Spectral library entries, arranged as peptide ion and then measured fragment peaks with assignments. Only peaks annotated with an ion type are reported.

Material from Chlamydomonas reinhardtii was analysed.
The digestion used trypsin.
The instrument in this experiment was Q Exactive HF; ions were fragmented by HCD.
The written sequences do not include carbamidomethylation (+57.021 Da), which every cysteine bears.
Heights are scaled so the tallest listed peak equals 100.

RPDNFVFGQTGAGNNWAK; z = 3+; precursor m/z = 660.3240
101.071	11 imm(Q);
120.081	100 imm(F);
129.066	6 internal-GA;
129.102	7 y1-H2O;
130.087	8 y1-NH3;
147.113	11 y1;
159.076	7 internal-TG;
159.092	9 imm(W);
185.092	3 internal-PD-CO;
186.087	12 internal-GQ;
205.097	11 internal-FG;
212.103	4 internal-QT-H2O;
213.087	7 internal-PD;
218.150	10 y2;
230.113	9 internal-QT;
254.161	5 b2;
287.135	4 internal-GQT;
333.154	7 internal-FGQ;
365.188	4 b6²⁺;
369.189	10 b3;
404.231	8 y3;
467.236	3 b8²⁺;
483.231	18 b4;
515.241	4 y10-NH3²⁺;
518.271	5 y4;
602.304	11 a5;
630.300	41 b5;
689.335	20 y6;
701.375	23 a6;
729.368	65 b6;
743.345	6 y7-NH3;
760.375	11 y7;
817.394	32 y8;
848.441	12 a7;
876.435	23 b7;
905.457	4 a8;
918.444	19 y9;
933.458	13 b8;
1061.519	10 b9
Estimated confidence: very high, 99%